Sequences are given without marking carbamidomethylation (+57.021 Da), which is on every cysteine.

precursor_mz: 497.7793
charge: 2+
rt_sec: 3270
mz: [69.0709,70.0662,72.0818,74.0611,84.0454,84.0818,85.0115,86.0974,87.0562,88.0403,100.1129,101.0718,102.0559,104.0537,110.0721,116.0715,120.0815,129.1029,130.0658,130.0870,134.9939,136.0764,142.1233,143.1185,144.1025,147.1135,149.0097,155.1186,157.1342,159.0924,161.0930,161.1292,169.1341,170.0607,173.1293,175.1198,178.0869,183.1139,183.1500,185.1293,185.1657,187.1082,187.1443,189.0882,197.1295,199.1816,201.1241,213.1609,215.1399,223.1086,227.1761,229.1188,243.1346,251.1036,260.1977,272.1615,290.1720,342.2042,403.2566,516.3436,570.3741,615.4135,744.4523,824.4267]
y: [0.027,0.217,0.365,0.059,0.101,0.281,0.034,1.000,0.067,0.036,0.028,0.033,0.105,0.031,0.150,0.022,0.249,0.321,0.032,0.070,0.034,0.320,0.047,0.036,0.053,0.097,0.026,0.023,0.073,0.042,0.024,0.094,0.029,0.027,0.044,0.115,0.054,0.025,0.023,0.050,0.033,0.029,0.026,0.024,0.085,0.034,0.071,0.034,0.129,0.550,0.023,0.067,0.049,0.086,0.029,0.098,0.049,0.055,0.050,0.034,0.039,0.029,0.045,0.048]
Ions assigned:
imm. V	72.0818
imm. E-18	84.0454
imm. K-17	84.0818
imm. L/I	86.0974
imm. E	102.0559
y1-18	129.1029
y1-17	130.0870
imm. Y	136.0764
y1	147.1135
internal VL-28	185.1657
internal LL-28	199.1816
internal EV-28	201.1241
internal VL	213.1609
a2	223.1086
internal LL	227.1761
internal EV	229.1188
b2	251.1036
y2-18	272.1615
y2	290.1720
internal EVL	342.2042
y3	403.2566
y4	516.3436
y5	615.4135
y6	744.4523
ID: SYEVLLE(me)K
Confidence: moderate
Observed mass: 993.544 Da

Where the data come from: The study's record names Candidatus Kuenenia stuttgartensis and Candidatus Brocadia sapporoensis. Recorded for this sample: material: enrichment culture biomass. The proteins were cleaved with trypsin. These are HCD spectra acquired on Q Exactive.